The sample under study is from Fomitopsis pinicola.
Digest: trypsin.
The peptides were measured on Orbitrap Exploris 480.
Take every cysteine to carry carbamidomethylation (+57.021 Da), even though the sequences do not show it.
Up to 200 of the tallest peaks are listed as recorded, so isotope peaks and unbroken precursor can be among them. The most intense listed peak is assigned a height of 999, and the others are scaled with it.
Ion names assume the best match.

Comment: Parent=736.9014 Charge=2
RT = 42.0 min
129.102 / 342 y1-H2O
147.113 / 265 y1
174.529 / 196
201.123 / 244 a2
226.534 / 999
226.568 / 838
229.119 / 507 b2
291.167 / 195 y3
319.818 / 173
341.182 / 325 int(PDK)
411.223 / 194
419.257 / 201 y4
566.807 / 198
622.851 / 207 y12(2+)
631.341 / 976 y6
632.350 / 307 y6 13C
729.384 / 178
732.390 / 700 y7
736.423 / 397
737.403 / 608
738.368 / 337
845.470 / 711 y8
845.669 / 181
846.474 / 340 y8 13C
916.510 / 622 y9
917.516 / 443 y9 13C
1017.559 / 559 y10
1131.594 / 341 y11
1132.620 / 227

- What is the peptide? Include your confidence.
  LDLNTALTPDKGSK
Confidence in the match: 99%

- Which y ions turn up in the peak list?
  y1, y3, y4, y6, y7, y8, y9, y10, y11 and y12.

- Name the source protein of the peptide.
  Voltage-dependent ion-selective channel (DAEQUDRAFT_729276, A0A165NQB7, Daedalea quercina), residues 101 to 114; the same sequence is also encoded elsewhere (other genes: 1).

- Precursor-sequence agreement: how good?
  We calculate m/z 736.9014, so the error is 0.0 ppm.

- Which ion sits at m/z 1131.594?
  The identity of the m/z 1131.594 peak is y11: the last 11 residues (NTALTPDKGSK), charge 1+.